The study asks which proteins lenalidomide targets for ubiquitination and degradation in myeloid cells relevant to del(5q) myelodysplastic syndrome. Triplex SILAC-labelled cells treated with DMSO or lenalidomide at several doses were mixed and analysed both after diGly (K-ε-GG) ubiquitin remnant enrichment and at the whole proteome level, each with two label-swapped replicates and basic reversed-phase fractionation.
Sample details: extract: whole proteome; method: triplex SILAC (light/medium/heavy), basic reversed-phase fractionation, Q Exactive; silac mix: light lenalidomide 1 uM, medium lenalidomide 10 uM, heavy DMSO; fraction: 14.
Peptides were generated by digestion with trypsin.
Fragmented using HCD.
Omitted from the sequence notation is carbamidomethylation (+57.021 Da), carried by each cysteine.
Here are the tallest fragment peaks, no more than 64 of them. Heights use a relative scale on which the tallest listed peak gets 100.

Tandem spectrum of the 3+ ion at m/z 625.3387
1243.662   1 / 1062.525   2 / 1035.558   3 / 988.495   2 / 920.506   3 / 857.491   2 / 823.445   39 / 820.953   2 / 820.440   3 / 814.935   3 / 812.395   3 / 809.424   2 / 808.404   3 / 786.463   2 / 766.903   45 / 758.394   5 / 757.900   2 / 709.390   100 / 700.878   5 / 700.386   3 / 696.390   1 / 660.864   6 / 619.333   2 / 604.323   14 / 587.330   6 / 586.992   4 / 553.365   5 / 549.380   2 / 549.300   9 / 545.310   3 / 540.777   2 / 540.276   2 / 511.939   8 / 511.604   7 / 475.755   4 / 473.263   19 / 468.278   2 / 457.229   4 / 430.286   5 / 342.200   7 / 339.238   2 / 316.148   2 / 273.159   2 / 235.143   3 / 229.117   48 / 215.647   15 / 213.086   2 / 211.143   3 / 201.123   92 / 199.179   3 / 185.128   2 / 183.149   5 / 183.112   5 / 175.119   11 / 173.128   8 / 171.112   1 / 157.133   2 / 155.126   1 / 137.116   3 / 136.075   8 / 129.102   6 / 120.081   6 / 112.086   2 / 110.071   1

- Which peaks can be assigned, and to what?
  112.086 (Imm-R-NH3), 136.075 (Imm-Y), 175.119 (y1), 183.149 (PI-CO internal), 201.123 (a2), 211.143 (PI internal), 213.086 (DP internal), 215.647 (y3++), 229.117 (b2), 273.159 (y4++), 339.238 (PIK internal), 342.200 (b3), 430.286 (y3), 457.229 (b4), 468.278 (PIKE internal), 475.755 (y7++), 511.604 (y12+++), 511.939 (y12+++ M+1), 540.276 (y8++), 540.777 (y8++ M+1), 545.310 (y4), 549.300 (y13+++), 586.992 (y14+++), 587.330 (y14+++ M+1), 604.323 (y9++), 619.333 (precursor-H2O+++), 660.864 (y10++), 700.386 (y11-H2O++), 700.878 (y11-NH3++), 709.390 (y11++), 757.900 (y12-H2O++), 758.394 (y12-NH3++), 766.903 (y12++), 814.935 (y13-NH3++), 823.445 (y13++), 1062.525 (y8-NH3)

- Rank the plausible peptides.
  DLLDPIKELYEDVRR (99%)